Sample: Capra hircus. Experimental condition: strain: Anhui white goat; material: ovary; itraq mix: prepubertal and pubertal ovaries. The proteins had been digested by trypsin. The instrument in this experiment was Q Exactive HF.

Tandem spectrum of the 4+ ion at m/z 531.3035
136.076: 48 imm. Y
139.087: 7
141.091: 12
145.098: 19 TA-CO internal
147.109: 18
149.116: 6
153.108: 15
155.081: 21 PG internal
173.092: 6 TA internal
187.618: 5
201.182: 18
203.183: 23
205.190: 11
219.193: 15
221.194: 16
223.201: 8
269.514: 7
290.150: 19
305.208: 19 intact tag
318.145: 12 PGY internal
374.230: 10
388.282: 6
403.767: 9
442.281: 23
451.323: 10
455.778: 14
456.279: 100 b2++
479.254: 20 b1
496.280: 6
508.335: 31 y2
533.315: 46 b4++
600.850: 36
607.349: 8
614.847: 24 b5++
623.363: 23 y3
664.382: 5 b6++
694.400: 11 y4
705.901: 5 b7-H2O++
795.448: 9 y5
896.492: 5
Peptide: (itraq8)-C(pam)K(itraq8)PGYVTADGK(itraq8) - 0.90
Elemental formula: C73[13C]21H156N23[15N]3O26S | Error: -8.1 ppm | Bond coverage: 8 of 10 | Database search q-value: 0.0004 | From protein: Complement factor H (CFH, A0A452FF76) | Species: Capra hircus | Measured neutral mass: 2121.185 Da